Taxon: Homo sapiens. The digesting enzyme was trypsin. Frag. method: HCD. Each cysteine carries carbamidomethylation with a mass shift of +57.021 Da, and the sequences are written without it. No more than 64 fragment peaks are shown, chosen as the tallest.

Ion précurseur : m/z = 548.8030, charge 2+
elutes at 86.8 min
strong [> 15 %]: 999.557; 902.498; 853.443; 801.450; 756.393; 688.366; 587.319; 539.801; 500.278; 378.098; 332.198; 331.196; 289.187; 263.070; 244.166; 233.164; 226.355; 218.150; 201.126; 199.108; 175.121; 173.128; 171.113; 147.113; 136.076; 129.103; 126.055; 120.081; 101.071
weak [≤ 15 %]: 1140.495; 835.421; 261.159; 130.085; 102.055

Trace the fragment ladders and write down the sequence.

Converting the precursor at m/z 548.8030 (2+) to neutral mass gives 1095.591 Da.

y fragments, read from the C-terminus, starting with one water and one proton (19.018):
y1 147.113: +128.095 = K
y2 244.166: +97.053 = P
y3 331.196: +87.030 = S
y5 587.319: +256.123 = possibly Q + Q
y6 688.366: +101.047 = T
y7 801.450: +113.084 = L/I
y8 902.498: +101.048 = T
y9 999.557: +97.059 = P
MH+ exceeds the last y ion by 97.04, corresponding to P

Partial sequence: PPTLT[256.123]SPK. L stands for leucine or isoleucine, which have the same mass.

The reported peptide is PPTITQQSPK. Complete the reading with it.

The gap of 256.123 is QQ, calculated 256.117.
Calculated mass 1095.592 Da; observed 1095.591 Da.

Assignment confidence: confident
What each peak is:
101.071  imm(Q)
129.103  y1-H2O
130.085  y1-NH3
147.113  y1
171.113  PT-CO internal
199.108  PT internal
244.166  y2
331.196  y3
500.278  y9^2
539.801  precursor-H2O^2
587.319  y5
688.366  y6
801.450  y7
853.443  b8
902.498  y8
999.557  y9